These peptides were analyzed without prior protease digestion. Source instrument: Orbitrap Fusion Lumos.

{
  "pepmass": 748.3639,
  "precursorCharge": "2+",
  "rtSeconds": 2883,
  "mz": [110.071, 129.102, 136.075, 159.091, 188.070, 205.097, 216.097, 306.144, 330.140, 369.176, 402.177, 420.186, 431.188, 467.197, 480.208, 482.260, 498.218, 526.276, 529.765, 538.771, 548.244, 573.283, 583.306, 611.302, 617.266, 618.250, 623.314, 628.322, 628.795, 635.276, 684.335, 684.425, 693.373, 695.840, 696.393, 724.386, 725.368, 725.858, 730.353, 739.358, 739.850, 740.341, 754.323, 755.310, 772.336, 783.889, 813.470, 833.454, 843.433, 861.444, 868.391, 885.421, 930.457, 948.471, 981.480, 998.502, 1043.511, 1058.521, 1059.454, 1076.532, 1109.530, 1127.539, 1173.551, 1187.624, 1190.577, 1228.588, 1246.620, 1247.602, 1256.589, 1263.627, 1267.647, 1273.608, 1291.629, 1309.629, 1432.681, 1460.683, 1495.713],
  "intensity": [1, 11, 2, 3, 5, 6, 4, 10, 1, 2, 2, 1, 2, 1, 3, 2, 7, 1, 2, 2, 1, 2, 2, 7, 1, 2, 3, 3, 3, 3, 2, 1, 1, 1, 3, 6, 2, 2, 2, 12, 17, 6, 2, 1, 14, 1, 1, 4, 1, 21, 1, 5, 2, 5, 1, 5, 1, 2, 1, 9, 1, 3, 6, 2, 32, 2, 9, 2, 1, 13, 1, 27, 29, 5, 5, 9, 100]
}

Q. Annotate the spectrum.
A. Imm-H at 110.071, Imm-W at 159.091, y1 at 205.097, int(SQ) at 216.097, y2 at 306.144, int(SQN) at 330.140, b3 at 369.176, y3-18 at 402.177, y3 at 420.186, int(SQNT) at 431.188, int(HSQN) at 467.197, b4-18 at 480.208, b4 at 498.218, b9-18^2 at 529.765, b9^2 at 538.771, y4 at 548.244, a5 at 583.306, b5 at 611.302, y5-18 at 617.266, y5-17 at 618.250, y10^2 at 628.322, y5 at 635.276, y11-17^2 at 684.335, a6 at 696.393, b6 at 724.386, prec-18^2 at 739.358, prec-17^2 at 739.850, y6-18 at 754.323, y6-17 at 755.310, y6 at 772.336, a7 at 833.454, b7-18 at 843.433, b7 at 861.444, y7-17 at 868.391, y7 at 885.421, b8-18 at 930.457, b8 at 948.471, y8-17 at 981.480, y8 at 998.502, b9-18 at 1058.521, b9 at 1076.532, y9-18 at 1109.530, y9 at 1127.539, b10-17 at 1173.551, b10 at 1190.577, a11 at 1263.627, b11-18 at 1273.608, b11 at 1291.629, prec at 1495.713

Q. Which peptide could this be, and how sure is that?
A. [Gln->pyro-Glu]-QEKELLHSQNTW (near certain, 99%)
Likely interfering peptide: KTDLLLEPYNKY [z=2] - b6 at 684.425, b7 at 813.470, b10 at 1187.624, y10 at 1267.647